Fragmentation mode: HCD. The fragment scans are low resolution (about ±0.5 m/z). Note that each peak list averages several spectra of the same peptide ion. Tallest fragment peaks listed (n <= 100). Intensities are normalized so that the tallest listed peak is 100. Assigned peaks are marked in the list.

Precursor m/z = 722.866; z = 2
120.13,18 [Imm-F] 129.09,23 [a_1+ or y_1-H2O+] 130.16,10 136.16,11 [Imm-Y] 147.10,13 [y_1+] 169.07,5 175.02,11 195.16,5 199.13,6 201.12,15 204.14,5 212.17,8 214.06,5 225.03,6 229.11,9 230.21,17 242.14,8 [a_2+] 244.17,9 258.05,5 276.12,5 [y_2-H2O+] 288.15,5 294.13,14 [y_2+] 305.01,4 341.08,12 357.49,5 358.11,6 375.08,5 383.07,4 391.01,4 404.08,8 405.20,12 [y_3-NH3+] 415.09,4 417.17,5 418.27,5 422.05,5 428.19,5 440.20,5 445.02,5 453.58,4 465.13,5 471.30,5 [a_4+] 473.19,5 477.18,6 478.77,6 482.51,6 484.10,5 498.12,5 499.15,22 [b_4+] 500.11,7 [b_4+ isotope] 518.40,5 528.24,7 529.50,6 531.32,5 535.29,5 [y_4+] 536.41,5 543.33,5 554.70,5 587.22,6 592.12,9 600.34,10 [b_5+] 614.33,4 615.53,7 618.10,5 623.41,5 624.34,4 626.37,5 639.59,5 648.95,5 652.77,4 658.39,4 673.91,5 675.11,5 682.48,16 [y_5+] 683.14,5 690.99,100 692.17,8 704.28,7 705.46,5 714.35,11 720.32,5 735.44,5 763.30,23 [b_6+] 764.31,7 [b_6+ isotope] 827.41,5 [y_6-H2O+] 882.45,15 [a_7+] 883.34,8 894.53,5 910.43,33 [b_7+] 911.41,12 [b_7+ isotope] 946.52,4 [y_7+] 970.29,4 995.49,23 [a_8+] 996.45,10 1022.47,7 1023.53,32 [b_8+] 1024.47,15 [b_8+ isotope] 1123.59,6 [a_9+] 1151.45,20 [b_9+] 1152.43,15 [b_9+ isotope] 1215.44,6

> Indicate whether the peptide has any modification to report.
Yes. Mods: oxidation on M10.

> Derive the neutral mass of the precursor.
1443.717 Da, from (m/z − 1.00728) × 2.

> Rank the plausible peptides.
RINDTYFIQM(ox)K 0.99

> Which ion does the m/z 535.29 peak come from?
The peak at m/z 535.29 is y_4+: the last 4 residues (IQMK), charge 1+.